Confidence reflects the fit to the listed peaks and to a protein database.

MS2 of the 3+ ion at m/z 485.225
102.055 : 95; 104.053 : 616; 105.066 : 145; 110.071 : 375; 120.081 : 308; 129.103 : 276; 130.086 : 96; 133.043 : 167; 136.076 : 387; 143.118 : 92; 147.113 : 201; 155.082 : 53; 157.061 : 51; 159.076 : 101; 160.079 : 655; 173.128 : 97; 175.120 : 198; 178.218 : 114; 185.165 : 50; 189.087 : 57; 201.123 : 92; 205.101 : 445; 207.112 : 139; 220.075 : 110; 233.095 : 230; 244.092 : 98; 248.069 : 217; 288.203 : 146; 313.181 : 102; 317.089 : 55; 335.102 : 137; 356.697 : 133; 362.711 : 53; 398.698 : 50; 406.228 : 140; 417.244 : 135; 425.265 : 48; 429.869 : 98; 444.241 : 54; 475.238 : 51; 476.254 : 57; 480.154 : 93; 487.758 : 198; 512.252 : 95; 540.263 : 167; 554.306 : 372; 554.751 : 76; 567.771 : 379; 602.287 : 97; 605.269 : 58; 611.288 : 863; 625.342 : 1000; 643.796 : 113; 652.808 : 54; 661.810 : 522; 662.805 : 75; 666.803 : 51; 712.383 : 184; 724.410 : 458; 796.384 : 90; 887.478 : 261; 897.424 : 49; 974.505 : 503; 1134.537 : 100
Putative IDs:
1. MTSC(cam)SYVAHERL (confidence 99%)
Modifications: carbamidomethylation on C4 | Elemental formula: C60H96N18O20S2 | Calculated mass: 1452.6490 Da | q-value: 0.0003 | Precursor neutral mass: 1452.653 Da
Annotated peaks: 102.06 is Imm-E, 104.05 is Imm-M, 110.07 is Imm-H, 133.04 is Imm-C(cam), 136.08 is Imm-Y, 189.09 is int TS, 205.10 is a2, 220.08 is int SC(cam)-CO, 233.10 is b2, 248.07 is int SC(cam), 288.20 is y2, 317.09 is int SC(cam)S-H2O, 335.10 is int SC(cam)S, 362.71 is y6²⁺, 417.24 is y3, 444.24 is y7²⁺, 480.15 is b4, 487.76 is y8²⁺, 554.31 is y4, 567.77 is y9²⁺, 602.29 is y10-H2O²⁺, 611.29 is y10²⁺, 625.34 is y5, 652.81 is y11-H2O²⁺, 724.41 is y6, 887.48 is y7, 974.51 is y8, 1134.54 is y9

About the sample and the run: Synthetic tryptic peptide pools, 1 h LC gradient, Orbitrap Fusion Lumos, DDA with HCD, ion trap CID, ETD fragmentation methods. Recorded for this sample: run type: standard; material: synthetic tryptic peptide pool. Fragmentation | HCD. The peptides are synthetic standards.